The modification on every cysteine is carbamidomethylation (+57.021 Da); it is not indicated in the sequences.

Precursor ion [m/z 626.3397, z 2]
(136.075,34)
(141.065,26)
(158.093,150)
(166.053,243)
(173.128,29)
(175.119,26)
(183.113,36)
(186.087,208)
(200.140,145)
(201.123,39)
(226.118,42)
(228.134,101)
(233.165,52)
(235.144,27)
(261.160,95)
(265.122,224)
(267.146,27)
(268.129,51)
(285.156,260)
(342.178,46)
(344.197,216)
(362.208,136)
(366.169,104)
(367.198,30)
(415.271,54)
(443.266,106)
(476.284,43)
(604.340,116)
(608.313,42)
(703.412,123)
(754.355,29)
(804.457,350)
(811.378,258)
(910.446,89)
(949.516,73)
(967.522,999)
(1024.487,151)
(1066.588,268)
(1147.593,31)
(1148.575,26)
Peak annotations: y8 = 967.522, y7 = 804.457, y9 = 1066.588, b3 = 285.156, b2 = 186.087, a2 = 158.093, int VQ-CO = 200.140, y6 = 703.412, y5 = 604.340, int VQ = 228.134, y8-H2O = 949.516, b3-NH3 = 268.129, y4 = 476.284, int TV = 201.123, int TV-H2O = 183.113, immonium Y = 136.075, int TV-CO = 173.128, b3-H2O = 267.146, y1 = 175.119
Best match: NAVYTVQSTLR
ID confidence: high
PTMs: none; Elemental formula: C54H90N16O18; Calculated monoisotopic mass: 1250.6619 Da; Precursor mass error: +2.4 ppm; Intensity explained: 60%; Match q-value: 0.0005; Source protein: Hemicentin-2 (LOC113497795, A0A7E5VYB8); Protein positions: 568-578; Observed mass: 1250.665 Da

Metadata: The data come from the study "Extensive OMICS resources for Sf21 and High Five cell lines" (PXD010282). Species listed for the study: Spodoptera frugiperda and Trichoplusia ni. Sample conditions: strain: High Five; material: cells; extract: tryptic peptides, high pH reversed-phase prefractionated; method: MaxQuant Andromeda peak list, HCD FTMS. For digestion, trypsin was used. The software merged each recognised isotope cluster into one peak at charge 1.